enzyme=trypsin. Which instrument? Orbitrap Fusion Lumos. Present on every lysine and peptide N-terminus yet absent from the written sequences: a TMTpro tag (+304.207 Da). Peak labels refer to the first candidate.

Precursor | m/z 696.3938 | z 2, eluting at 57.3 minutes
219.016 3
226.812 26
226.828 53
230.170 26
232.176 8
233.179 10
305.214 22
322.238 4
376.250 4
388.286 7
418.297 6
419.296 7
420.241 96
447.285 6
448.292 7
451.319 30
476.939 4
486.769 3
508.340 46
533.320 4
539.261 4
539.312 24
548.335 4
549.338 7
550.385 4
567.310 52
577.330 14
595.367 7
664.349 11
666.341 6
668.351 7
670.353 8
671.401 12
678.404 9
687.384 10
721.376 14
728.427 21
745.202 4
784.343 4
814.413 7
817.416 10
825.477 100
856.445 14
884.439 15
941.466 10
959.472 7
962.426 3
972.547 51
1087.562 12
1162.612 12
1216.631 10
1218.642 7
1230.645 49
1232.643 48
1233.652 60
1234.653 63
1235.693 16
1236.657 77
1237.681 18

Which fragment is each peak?
y1 +K	451.32
y2 +G	508.34
y3 +Y	671.40
y4 +G	728.43
y5 +P	825.48
y6 +F	972.55
b1 +D	420.24
b2 +F	567.31
b4 +PG	721.38
b5 +Y	884.44
b6 +G	941.47
a2	539.31
a5	856.45
precursor-H2O++	687.38
whole tag	305.21

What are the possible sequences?
  DFPGYGK [99%]

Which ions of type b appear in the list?
b1, b2, b4, b5 and b6.

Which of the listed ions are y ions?
y1, y2, y3, y4, y5 and y6.

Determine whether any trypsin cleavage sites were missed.
No site was missed.